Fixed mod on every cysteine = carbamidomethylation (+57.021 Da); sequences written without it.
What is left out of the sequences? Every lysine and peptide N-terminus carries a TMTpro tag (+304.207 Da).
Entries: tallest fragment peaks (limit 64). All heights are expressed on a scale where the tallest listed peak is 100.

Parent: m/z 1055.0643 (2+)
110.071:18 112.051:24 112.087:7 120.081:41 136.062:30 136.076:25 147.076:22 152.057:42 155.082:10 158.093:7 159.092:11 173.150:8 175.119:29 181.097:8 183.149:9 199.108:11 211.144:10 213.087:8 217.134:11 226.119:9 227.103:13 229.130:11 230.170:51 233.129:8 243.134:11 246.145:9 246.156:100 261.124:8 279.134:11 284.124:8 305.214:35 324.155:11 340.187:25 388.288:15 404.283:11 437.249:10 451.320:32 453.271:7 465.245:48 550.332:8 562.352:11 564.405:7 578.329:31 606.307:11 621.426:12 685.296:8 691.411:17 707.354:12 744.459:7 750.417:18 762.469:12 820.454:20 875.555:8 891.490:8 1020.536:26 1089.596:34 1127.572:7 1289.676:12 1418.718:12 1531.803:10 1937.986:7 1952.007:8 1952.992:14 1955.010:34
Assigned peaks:
175.119: y1 +R
246.156: y2 +A
750.417: y6
1089.596: y9 +PLE
1289.676: y11 +AE
1418.718: y12 +E
1531.803: y13 +I
465.245: b1 +C
578.329: b2 +I
691.411: b3 +I
820.454: b4 +E
891.490: b5 +A
1020.536: b6 +E
158.093: y1-NH3
229.130: y2-NH3
437.249: a1
550.332: a2
340.187: internal-EPL
453.271: internal-PLEI
112.087: R-NH3 immonium
136.076: Y immonium
305.214: intact tag
Suggested sequence: CIIEAEPLEIIYDAR (0.99)
Calculated mass: 2108.1148 Da
Precursor error: -0.4 ppm
Bonds covered: 9 of 14
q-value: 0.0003
Species: Homo sapiens
Residues whose order the peaks leave open: P7-E9, I10-D13

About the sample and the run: The sample was sourced from Homo sapiens. The study asks how a gain-of-function mutation in the ubiquitin ligase adaptor KLHL24 causes heart failure. It compares patient-derived induced pluripotent stem cell cardiomyocytes carrying the mutation with gene-repaired isogenic controls by TMT proteomics, and patient left ventricle tissue with control tissue by label-free proteomics. Proteolysis: trypsin. Instrument used: Orbitrap Exploris 480. Fragmentation used: HCD.